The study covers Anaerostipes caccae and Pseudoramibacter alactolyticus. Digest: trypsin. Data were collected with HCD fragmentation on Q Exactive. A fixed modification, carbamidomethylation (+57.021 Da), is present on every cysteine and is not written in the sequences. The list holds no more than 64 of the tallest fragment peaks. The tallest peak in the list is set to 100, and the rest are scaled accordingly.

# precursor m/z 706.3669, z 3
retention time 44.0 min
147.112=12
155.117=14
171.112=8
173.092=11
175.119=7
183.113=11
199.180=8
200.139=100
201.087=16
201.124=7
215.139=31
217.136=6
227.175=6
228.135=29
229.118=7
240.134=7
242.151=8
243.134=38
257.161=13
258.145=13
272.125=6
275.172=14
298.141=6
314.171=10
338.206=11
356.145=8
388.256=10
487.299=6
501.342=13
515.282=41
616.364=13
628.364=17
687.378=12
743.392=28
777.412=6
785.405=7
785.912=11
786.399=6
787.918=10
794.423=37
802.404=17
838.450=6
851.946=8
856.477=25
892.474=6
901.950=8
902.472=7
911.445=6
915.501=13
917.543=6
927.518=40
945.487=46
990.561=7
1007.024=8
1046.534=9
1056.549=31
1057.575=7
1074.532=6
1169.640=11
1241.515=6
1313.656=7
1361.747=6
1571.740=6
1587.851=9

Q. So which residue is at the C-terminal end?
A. K (lysine).

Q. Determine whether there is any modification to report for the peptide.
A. No, nothing to report.

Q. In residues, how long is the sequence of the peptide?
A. Length: 18 residues.

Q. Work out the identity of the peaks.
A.
  147.112 y1+ +K
  275.172 y2+ +Q
  388.256 y3+ +I
  501.342 y4+ +L
  616.364 y5+ +D
  990.561 y8+ +NFL
  1361.747 y11+ +ENK
  1587.851 y13+ +PE
  794.423 y13++
  945.487 y16++ +STN
  228.135 b2+ +NI
  257.161 y2-H2O+
  258.145 y2-NH3+
  785.912 y13-NH3++
  298.141 b3-NH3+
  200.139 a2+
  356.145 internal PEE

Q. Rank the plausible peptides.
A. NISTNPEENKNFLDLIQK
Chance of being right: 99%